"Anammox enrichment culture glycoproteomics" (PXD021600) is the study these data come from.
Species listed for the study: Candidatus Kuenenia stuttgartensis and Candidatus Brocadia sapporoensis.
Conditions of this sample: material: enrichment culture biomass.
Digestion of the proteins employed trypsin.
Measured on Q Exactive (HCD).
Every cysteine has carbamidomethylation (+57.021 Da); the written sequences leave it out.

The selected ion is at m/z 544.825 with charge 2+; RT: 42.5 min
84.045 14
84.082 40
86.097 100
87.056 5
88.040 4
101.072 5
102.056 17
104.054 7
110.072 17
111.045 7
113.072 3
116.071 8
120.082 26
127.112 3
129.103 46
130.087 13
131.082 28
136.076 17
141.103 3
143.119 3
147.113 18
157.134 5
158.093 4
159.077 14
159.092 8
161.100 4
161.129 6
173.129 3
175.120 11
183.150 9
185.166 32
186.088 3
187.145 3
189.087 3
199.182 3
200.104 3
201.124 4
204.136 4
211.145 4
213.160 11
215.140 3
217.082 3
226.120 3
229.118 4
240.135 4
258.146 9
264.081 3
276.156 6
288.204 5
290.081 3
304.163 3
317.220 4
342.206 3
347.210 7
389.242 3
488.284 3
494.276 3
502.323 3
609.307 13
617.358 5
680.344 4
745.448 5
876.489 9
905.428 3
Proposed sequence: IVMKDLIEK (99%)
Modifications: none
Elemental formula: C49H89N11O14S
Theoretical neutral mass: 1087.6311 Da
Bond coverage: 8 of 8
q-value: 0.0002
Precursor neutral mass: 1087.635 Da
Labelled peaks: y1 +K (147.113), y2 +E (276.156), y3 +I (389.242), y4 +L (502.323), y5 +D (617.358), y6 +K (745.448), y7 +M (876.489), y8^2 +V (488.284), b2 +IV (213.160), y1-18 (129.103), y1-17 (130.087), y2-18 (258.146), a2 (185.166), internal DLI (342.206), immonium E-18 (84.045), immonium K-17 (84.082), immonium L/I (86.097), immonium D (88.040), immonium E (102.056), immonium M (104.054)